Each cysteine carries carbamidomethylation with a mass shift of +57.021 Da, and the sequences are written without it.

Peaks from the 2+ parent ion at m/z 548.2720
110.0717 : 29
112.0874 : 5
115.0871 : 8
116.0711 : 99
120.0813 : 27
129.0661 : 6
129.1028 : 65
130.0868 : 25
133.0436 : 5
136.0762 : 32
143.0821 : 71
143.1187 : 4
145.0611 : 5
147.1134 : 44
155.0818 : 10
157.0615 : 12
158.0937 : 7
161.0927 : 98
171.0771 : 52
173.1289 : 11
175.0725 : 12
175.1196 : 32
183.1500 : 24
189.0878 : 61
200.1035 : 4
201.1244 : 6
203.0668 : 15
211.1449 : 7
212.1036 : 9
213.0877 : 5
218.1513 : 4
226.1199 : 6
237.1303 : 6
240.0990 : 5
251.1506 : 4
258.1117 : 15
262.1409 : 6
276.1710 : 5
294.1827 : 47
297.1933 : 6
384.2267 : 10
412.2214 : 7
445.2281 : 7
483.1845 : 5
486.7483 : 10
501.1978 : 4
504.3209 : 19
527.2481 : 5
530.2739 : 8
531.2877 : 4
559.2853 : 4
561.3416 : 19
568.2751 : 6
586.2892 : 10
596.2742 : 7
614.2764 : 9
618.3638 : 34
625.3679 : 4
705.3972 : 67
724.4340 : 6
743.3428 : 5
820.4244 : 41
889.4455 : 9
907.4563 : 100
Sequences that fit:
1. STSDSGGPIFK | 99%
PTMs: none; Theoretical neutral mass: 1094.5244 Da; Precursor mass error: +4.6 ppm; Explained intensity: 63%; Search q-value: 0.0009; Protein match: Laminin subunit alpha-3 (LAMA3, Q16787); Location: 2828-2838; Measured neutral mass: 1094.529 Da; Residues whose order the peaks leave open: S1-T2, P8-I9
What each peak is: imm F = 120.08 | y1-H2O = 129.10 | y1-NH3 = 130.09 | internal SG = 145.06 | y1 = 147.11 | internal GP = 155.08 | a2 = 161.09 | b2-H2O = 171.08 | internal SD-CO = 175.07 | internal PI-CO = 183.15 | b2 = 189.09 | internal SD = 203.07 | internal PI = 211.14 | internal GGP = 212.10 | b3-H2O = 258.11 | y2-H2O = 276.17 | y2 = 294.18 | y9-H2O++ = 445.23 | y4 = 504.32 | y5 = 561.34 | y6 = 618.36 | y7 = 705.40 | y8 = 820.42 | y9-H2O = 889.45 | y9 = 907.46

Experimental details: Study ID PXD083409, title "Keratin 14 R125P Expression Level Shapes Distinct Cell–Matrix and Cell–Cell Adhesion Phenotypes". Source organism: Homo sapiens. The sample: material: integrin adhesion complexes from keratinocytes; time: 72 h culture; extract: DTBP-crosslinked integrin adhesion complex isolation, in-gel trypsin digestion. Protein digestion was performed with trypsin. Mass spectrometer: Q Exactive HF.